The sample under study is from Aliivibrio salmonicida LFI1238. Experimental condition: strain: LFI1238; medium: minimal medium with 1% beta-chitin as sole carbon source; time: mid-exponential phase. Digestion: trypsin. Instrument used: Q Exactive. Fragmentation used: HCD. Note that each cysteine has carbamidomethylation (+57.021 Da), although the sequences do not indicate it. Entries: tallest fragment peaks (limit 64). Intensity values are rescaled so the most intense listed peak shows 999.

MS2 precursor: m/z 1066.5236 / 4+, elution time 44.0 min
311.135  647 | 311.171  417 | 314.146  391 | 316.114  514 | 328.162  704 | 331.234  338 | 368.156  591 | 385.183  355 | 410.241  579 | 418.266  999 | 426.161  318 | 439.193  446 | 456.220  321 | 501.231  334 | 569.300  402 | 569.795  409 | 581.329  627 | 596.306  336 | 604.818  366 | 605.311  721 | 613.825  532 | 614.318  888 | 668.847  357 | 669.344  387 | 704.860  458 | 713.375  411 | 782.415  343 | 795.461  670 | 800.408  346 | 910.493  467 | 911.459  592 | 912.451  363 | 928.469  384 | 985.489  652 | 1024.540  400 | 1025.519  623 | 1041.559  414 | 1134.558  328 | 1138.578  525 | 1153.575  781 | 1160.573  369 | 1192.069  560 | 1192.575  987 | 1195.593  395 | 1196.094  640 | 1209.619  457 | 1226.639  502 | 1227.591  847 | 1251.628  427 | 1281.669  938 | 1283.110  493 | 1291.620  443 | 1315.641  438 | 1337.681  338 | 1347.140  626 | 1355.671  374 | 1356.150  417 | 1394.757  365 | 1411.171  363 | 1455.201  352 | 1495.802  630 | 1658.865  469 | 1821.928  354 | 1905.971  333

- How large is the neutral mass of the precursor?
  It is 4262.065 Da, since (m/z − 1.00728) × 4 gives that value.

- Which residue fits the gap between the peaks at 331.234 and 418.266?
  The step is 87.032; serine (S) has residue mass 87.032 and matches it.

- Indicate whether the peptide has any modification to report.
  Yes, the peptide has oxidation on M22.

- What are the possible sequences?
  1) QLSVKQDELNAQAQQQADEAVM[+15.9949]YYTLKQDDTLYSIAK: 99%

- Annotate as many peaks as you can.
  311.171 [b3-H2O], 314.146 [internal NAQ], 316.114 [internal ADE], 328.162 [internal QAQ], 331.234 [y3], 385.183 [internal QQQ], 410.241 [b4-H2O], 418.266 [y4], 456.220 [internal QAQQ], 501.231 [internal KQDE], 569.300 [b10-H2O++], 569.795 [b10-NH3++], 581.329 [y5], 604.818 [b11-H2O++], 605.311 [b11-NH3++], 613.825 [b11++], 668.847 [b12-H2O++], 669.344 [b12-NH3++], 704.860 [b13-NH3++], 713.375 [b13++], 795.461 [y7], 910.493 [y8], 911.459 [y15++], 928.469 [b8], 1024.540 [b9-NH3], 1025.519 [y9], 1041.559 [b9], 1134.558 [y19++], 1138.578 [b10-NH3], 1153.575 [y10], 1192.069 [y20++], 1192.575 [y20++ M+1], 1195.593 [y21-CH4SO++], 1196.094 [y21-CH4SO++ M+1], 1209.619 [b11-NH3], 1226.639 [b11], 1227.591 [y21++], 1281.669 [y11], 1283.110 [y22-NH3++], 1291.620 [y22++], 1337.681 [b12-NH3], 1347.140 [y23-NH3++], 1394.757 [y12], 1411.171 [y24-NH3++], 1455.201 [y25++], 1495.802 [y13], 1658.865 [y14], 1821.928 [y15]

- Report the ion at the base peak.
  That peak, m/z 418.266, is y4: the last 4 residues (SIAK), charge 1+.

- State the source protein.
  Cell wall lytic enzyme (VSAL_I1622, B6EMC4), residues 69 to 105.

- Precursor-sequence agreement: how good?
  The theoretical m/z is 1066.5245, which gives an error of -0.8 ppm.

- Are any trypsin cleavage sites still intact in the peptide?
  2, C-terminal to K5 and K27.